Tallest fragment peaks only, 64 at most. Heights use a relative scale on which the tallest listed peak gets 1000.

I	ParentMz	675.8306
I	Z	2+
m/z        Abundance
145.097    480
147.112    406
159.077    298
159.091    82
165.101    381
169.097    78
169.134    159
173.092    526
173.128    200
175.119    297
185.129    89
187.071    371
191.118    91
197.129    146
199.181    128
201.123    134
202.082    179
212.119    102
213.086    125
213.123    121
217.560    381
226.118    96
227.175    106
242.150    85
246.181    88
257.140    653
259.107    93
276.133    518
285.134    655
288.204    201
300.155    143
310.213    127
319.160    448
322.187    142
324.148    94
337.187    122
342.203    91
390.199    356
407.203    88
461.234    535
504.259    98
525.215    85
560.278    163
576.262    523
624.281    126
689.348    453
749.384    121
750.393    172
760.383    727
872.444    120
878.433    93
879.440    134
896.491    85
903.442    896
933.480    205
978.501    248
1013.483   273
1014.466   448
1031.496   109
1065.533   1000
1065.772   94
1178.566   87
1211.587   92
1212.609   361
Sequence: TAFQE(me)ALDAAGDK
Estimated probability: 0.90
Mods: methylation on E5
Calculated mass: 1349.6463 Da
Share of listed intensity explained: 40%
Cleavages seen: 10 of 12
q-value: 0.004
Protein: Thioredoxin (TXN, P10599)
Protein positions: 9-21
Stretches of unproven order: T1-A2, G11-D12
Peak labels: 903.442 -> y9; 760.383 -> y8; 461.234 -> y5; 173.092 -> b2; 576.262 -> y6; 145.097 -> a2; 689.348 -> y7; 319.160 -> y3; 1014.466 -> y10-NH3; 147.112 -> y1; 390.199 -> y4; 1013.483 -> y10-H2O; 300.155 -> int(ALD); 1031.496 -> y10; 1178.566 -> y11

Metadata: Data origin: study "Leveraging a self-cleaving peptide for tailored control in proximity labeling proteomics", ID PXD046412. Source organism: Homo sapiens. Conditions of this sample: material: cells; extract: streptavidin pull-down of biotinylated proteins. The protease used was trypsin. Spectra from Q Exactive HF. Multiply charged fragments may be listed at their singly charged m/z, since the data were charge-deconvoluted.